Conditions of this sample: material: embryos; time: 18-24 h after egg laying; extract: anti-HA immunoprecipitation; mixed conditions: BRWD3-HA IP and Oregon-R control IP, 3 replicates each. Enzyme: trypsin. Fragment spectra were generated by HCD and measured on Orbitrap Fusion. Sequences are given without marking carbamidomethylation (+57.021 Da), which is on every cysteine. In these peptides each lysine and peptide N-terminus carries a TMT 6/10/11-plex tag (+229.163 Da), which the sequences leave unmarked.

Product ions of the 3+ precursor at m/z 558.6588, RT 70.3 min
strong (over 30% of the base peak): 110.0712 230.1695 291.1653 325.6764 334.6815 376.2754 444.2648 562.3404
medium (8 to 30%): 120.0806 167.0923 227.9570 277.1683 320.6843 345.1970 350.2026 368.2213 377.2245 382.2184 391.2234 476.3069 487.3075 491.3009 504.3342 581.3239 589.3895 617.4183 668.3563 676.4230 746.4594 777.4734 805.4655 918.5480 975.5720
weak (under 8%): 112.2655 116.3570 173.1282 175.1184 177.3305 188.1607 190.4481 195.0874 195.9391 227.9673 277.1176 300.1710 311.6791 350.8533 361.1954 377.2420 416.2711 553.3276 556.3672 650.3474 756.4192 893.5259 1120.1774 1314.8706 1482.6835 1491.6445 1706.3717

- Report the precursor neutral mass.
  Multiplying (m/z − 1.00728) by 3 gives a neutral mass of 1672.955 Da.

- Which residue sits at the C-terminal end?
  That is lysine (K).

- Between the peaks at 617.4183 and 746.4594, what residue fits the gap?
  The gap amounts to 129.0411; the matching residue is glutamate (E) at residue mass 129.0426.

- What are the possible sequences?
  #1 DVHSLFELQK	0.99

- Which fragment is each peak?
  [(376.2754, "y1"), (504.3342, "y2"), (617.4183, "y3"), (746.4594, "y4"), (893.5259, "y5"), (345.1970, "b1"), (444.2648, "b2"), (581.3239, "b3"), (291.1653, "b3^2+"), (668.3563, "b4"), (334.6815, "b4^2+"), (391.2234, "b5^2+"), (487.3075, "y2-NH3"), (650.3474, "b4-H2O"), (325.6764, "b4-H2O^2+"), (382.2184, "b5-H2O^2+"), (416.2711, "a2"), (553.3276, "a3"), (277.1176, "int. FE"), (110.0712, "immonium H"), (120.0806, "immonium F"), (230.1695, "intact tag")]